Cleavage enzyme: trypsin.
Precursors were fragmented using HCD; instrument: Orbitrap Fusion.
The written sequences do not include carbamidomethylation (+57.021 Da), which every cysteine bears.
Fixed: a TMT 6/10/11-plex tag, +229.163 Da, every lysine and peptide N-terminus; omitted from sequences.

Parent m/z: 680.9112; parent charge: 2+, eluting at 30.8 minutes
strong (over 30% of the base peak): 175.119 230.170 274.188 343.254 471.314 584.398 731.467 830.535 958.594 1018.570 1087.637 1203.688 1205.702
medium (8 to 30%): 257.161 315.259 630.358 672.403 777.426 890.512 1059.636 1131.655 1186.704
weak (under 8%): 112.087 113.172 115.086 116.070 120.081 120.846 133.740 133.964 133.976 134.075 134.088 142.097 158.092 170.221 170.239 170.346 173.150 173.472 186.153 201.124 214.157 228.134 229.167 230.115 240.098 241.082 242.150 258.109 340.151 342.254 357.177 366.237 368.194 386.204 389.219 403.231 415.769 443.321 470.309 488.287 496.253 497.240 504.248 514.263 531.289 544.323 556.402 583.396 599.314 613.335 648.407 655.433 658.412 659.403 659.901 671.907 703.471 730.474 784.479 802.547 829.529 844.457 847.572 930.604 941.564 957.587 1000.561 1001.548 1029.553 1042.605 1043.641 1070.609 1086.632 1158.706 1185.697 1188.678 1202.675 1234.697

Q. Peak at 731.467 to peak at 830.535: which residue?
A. Spacing 99.068 -> valine (V), residue mass 99.068.

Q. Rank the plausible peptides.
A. IQLFVQEVR
Est. probability: 0.99

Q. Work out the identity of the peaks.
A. 112.087 -> Imm-R-NH3, 120.081 -> Imm-F, 158.092 -> y1-NH3, 175.119 -> y1, 214.157 -> QL-CO internal, 228.134 -> VQ internal, 230.115 -> QE-CO internal, 230.170 -> whole tag, 240.098 -> QE-H2O internal, 242.150 -> QL internal, 257.161 -> y2-NH3, 258.109 -> QE internal, 274.188 -> y2, 315.259 -> a1, 343.254 -> b1, 357.177 -> VQE internal, 386.204 -> y3-NH3, 389.219 -> y6(2+), 403.231 -> y3, 443.321 -> a2, 471.314 -> b2, 488.287 -> QLFV internal, 504.248 -> FVQE internal, 514.263 -> y4-NH3, 531.289 -> y4, 556.402 -> a3, 584.398 -> b3, 613.335 -> y5-NH3, 630.358 -> y5, 671.907 -> precursor-H2O(2+), 672.403 -> precursor-NH3(2+), 703.471 -> a4, 731.467 -> b4, 777.426 -> y6, 830.535 -> b5, 890.512 -> y7, 930.604 -> a6, 941.564 -> b6-NH3, 958.594 -> b6, 1000.561 -> y8-H2O, 1001.548 -> y8-NH3, 1018.570 -> y8, 1059.636 -> a7, 1070.609 -> b7-NH3, 1087.637 -> b7, 1158.706 -> a8, 1186.704 -> b8